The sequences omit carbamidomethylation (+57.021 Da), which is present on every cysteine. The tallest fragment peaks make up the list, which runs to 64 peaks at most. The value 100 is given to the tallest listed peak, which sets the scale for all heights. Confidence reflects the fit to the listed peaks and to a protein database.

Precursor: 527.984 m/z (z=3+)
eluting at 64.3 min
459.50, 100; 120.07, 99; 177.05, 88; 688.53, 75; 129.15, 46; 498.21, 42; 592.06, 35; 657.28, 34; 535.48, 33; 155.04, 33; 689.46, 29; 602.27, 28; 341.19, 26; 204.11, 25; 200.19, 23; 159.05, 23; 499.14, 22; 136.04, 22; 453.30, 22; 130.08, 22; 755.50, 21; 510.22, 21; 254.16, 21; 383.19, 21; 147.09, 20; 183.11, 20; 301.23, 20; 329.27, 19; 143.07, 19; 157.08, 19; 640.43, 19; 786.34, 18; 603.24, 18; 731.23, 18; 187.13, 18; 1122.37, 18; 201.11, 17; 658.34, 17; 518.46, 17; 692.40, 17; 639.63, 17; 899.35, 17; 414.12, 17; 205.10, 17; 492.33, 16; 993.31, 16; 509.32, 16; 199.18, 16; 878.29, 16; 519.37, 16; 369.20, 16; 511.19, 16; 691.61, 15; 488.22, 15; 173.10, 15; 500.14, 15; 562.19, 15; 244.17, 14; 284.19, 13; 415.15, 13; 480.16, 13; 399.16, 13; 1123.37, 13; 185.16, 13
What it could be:
- AQTVLGLIEPSKLGR	very high, 99%
Modifications: none; Chemical formula: C70H124N20O21; Matched intensity: 22%; Bonds covered: 8 of 14; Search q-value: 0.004; Neutral mass: 1580.930 Da; Order not fixed by the main ion series: A1-Q2, G6-L7, P10-K12, L13-R15
Matched peaks:
y3^2+	173.10
y6	657.28
y6^2+	329.27
y7	786.34
y8	899.35
y10^2+	535.48
y11^2+	592.06
y13^2+	692.40
b2	200.19
b3	301.23
y1-18	157.08
y6-17	640.43
b2-17	183.11
b3-17	284.19
b4-17	383.19
y6 isotope	658.34

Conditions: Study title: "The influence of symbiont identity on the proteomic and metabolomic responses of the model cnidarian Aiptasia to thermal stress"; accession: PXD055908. Origin (species): Exaiptasia diaphana. Sample conditions: material: host tissue fraction (symbionts removed). Digested with trypsin. How were the spectra acquired? On Orbitrap Fusion Lumos, using HCD. Low-resolution MS/MS; allow 0.5 m/z on fragment masses.